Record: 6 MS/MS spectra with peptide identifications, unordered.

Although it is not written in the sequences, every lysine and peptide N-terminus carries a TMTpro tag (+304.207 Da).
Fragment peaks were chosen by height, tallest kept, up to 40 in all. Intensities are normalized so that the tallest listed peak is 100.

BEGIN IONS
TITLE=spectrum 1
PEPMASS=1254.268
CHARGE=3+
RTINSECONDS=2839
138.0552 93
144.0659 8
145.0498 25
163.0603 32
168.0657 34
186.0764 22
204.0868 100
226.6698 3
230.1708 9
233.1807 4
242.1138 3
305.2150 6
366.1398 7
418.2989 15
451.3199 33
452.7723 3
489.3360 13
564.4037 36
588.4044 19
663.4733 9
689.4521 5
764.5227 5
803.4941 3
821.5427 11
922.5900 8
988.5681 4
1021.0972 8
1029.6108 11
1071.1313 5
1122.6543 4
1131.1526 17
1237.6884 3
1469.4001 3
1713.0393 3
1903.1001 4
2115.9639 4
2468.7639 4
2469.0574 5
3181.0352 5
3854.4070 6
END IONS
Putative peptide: LAVTN[Glycan:HexNAc2Hex8]TTMTGTVLK
Conf.: probable
Runners-up: n/a
Mods: an N-glycan of composition HexNAc2Hex8 on N5
Peak assignments:
ox HexNAc fragment	138.0552
ox HexNAc fragment	144.0659
ox HexNAc-2H2O	168.0657
ox HexNAc-H2O	186.0764
ox HexNAc	204.0868
whole tag	305.2150
ox HexHexNAc	366.1398
b1	418.2989
y1	451.3199
b2	489.3360
y2	564.4037
b3	588.4044
y3	663.4733
b4	689.4521
y4	764.5227
b5	803.4941
y5	821.5427
y6	922.5900
b7-NH3	988.5681
Y0++	1029.6108
Y1++	1131.1526
b9	1237.6884

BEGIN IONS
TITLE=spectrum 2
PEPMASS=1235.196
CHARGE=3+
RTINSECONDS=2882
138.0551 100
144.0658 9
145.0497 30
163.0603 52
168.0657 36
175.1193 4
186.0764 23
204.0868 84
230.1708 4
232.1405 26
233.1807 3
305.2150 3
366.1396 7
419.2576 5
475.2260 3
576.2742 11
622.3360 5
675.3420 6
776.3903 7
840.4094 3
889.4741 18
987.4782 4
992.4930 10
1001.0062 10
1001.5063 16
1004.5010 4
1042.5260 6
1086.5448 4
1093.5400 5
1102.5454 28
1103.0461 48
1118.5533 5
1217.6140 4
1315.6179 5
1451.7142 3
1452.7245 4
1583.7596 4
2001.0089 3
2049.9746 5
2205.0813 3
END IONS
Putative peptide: N[Glycan:HexNAc2Hex8]MSFVNDLTVTQDGR
Conf.: probable
Runners-up: n/a
Mods: an N-glycan of composition HexNAc2Hex8 on N1
Peak assignments:
ox HexNAc fragment	138.0551
ox HexNAc fragment	144.0658
ox HexNAc-2H2O	168.0657
y1	175.1193
ox HexNAc-H2O	186.0764
ox HexNAc	204.0868
y2	232.1405
whole tag	305.2150
ox HexHexNAc	366.1396
b1	419.2576
y4	475.2260
y5	576.2742
y6	675.3420
y7	776.3903
y8	889.4741
y9-NH3	987.4782
Y0++	1001.0062
Y0++ iso1	1001.5063
y9	1004.5010
Y1++	1102.5454
Y1++ iso1	1103.0461
y10	1118.5533
y11	1217.6140
y13	1451.7142
y13 iso1	1452.7245
Y0	2001.0089

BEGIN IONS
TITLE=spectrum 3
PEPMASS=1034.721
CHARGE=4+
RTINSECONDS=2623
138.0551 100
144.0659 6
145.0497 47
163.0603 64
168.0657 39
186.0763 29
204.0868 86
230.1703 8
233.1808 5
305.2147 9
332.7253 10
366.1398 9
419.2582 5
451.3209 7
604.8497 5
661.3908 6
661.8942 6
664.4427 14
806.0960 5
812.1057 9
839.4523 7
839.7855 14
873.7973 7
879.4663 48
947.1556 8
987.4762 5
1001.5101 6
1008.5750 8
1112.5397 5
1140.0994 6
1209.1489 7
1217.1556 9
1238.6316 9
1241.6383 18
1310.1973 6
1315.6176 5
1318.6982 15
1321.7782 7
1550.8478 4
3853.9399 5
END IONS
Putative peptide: N[Glycan:HexNAc2Hex8]MSFVNDLTVTQDGRK
Conf.: probable
Runners-up: n/a
Mods: an N-glycan of composition HexNAc2Hex8 on N1
Peak assignments:
ox HexNAc fragment	138.0551
ox HexNAc fragment	144.0659
ox HexNAc-2H2O	168.0657
ox HexNAc-H2O	186.0763
ox HexNAc	204.0868
whole tag	305.2147
y3++	332.7253
ox HexHexNAc	366.1398
b1	419.2582
y1	451.3209
y8++	604.8497
y9++	661.3908
y9++ iso1	661.8942
y3	664.4427
Y1+++	879.4663
Y2+++	947.1556
y6	1008.5750
b7	1112.5397
Y0++	1217.1556
Y1++	1318.6982
y9	1321.7782
y11	1550.8478

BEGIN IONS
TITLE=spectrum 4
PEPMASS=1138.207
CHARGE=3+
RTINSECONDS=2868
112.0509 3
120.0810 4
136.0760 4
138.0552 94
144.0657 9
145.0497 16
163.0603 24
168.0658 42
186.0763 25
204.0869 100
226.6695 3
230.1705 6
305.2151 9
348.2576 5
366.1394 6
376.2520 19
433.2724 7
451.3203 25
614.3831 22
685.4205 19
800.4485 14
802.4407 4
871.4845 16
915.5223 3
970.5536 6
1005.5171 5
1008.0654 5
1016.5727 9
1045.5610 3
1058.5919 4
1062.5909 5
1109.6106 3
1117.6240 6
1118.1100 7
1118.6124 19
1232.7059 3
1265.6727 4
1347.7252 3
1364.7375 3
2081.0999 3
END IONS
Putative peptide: AGPN[Glycan:HexNAc2Hex6]GTLFVADAYK at M+2
Conf.: probable
Runners-up: n/a
Mods: an N-glycan of composition HexNAc2Hex6 on N4
Peak assignments:
imm. F	120.0810
imm. Y	136.0760
ox HexNAc fragment	138.0552
ox HexNAc fragment	144.0657
ox HexNAc-2H2O	168.0658
ox HexNAc-H2O	186.0763
ox HexNAc	204.0869
whole tag	305.2151
a1	348.2576
ox HexHexNAc	366.1394
b1	376.2520
b2	433.2724
y1	451.3203
y2	614.3831
y3	685.4205
y4	800.4485
b6	802.4407
y5	871.4845
b7	915.5223
y6	970.5536
Y0++	1016.5727
b8-NH3	1045.5610
b8	1062.5909
y7	1117.6240
Y1++	1118.1100
Y1++ iso1	1118.6124
b10	1232.7059
b11	1347.7252

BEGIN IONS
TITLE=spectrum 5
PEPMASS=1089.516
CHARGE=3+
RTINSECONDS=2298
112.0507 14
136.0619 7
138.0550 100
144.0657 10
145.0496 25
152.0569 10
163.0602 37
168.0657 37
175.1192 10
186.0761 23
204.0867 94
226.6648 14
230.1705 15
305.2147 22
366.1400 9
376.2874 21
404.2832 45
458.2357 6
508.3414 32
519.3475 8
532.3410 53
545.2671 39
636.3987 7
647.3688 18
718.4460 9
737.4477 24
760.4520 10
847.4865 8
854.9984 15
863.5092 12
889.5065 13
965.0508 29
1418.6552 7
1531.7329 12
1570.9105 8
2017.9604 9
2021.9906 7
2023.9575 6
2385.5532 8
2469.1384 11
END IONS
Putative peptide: VQPFN[Glycan:HexNAc2Hex7]VTQGK
Conf.: probable
Runners-up: n/a
Mods: an N-glycan of composition HexNAc2Hex7 on N5
Peak assignments:
ox HexNAc fragment	138.0550
ox HexNAc fragment	144.0657
ox HexNAc-2H2O	168.0657
ox HexNAc-H2O	186.0761
ox HexNAc	204.0867
whole tag	305.2147
ox HexHexNAc	366.1400
a1	376.2874
b1	404.2832
y2	508.3414
b2	532.3410
y3	636.3987
y4	737.4477
Y0++	863.5092
Y1++	965.0508

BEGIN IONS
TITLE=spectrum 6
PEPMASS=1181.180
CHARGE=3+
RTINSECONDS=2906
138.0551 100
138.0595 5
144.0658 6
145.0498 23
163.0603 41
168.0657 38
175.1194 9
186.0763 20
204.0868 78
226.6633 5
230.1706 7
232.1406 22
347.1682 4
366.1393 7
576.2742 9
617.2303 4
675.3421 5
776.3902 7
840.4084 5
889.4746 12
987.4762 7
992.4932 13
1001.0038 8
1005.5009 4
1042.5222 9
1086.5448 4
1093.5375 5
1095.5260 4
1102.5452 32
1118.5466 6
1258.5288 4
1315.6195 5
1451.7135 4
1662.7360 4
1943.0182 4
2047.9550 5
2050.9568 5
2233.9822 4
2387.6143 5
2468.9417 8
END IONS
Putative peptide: N[Glycan:HexNAc2Hex7]MSFVNDLTVTQDGR
Conf.: probable
Runners-up: n/a
Mods: an N-glycan of composition HexNAc2Hex7 on N1
Peak assignments:
ox HexNAc fragment	138.0551
ox HexNAc fragment	144.0658
ox HexNAc-2H2O	168.0657
y1	175.1194
ox HexNAc-H2O	186.0763
ox HexNAc	204.0868
y2	232.1406
y3	347.1682
ox HexHexNAc	366.1393
y5	576.2742
y6	675.3421
y7	776.3902
y8	889.4746
y9-NH3	987.4762
Y0++	1001.0038
Y1++	1102.5452
y10	1118.5466
y13	1451.7135

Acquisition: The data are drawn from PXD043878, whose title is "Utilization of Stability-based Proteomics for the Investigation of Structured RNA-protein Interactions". Sample: Homo sapiens. Recorded for this sample: strain: LNCaP; material: nuclear lysate. Proteins were digested with trypsin. Mass spectrometer: Orbitrap Exploris 480. Fragmentation method: HCD.